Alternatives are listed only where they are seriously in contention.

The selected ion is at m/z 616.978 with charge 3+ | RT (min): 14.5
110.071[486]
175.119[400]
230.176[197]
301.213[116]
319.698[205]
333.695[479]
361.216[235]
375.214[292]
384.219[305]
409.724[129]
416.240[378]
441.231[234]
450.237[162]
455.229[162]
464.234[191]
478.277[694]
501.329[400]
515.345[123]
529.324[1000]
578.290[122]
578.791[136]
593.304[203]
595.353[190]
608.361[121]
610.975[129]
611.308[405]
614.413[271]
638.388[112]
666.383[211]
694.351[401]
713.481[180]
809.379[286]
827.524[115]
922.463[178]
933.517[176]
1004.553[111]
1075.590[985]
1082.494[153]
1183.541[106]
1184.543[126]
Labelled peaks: 175.119 = y1 +R, 478.277 = y4 +GFV, 593.304 = y5 +N[Deamidated], 694.351 = y6 +T, 809.379 = y7 +D, 922.463 = y8 +L, 1082.494 = y9 +C[Carbamidomethyl], 1183.541 = y10 +T, 416.240 = b2 +[TMT6plex]-EG, 529.324 = b3 +I, 666.383 = b4 +H, 333.695 = b4++, 384.219 = b5++ +T, 464.234 = b6++ +C[Carbamidomethyl], 578.290 = b8++ +LD, 375.214 = b5-H2O++, 455.229 = b6-H2O++, 501.329 = a3, 610.975 = precursor-H2O+++, 611.308 = precursor-NH3+++, 110.071 = H immonium, 578.791 = b8++ isotope, 1184.543 = y10 isotope
Leading candidate: [TMT6plex]-EGIHTC[Carbamidomethyl]LDTN[Deamidated]GFVR
Estimated confidence: high, 99%
Theoretical neutral mass: 1847.9039 Da | Matched intensity: 66% | Cleavages seen: 10 of 13 | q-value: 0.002 | Protein: Pyruvate formate-lyase 1-activating enzyme (pflA, P0A9N6) | Location: 98-111 | Measured neutral mass: 1847.912 Da

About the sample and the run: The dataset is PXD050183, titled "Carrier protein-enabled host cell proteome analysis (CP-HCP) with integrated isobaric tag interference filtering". Sampled organism(s): Escherichia coli. Sample details: strain: DH5-alpha; material: cell lysate digest; medium: LB broth. Protease used: trypsin. Mass spectrometer Orbitrap Fusion, fragmentation HCD.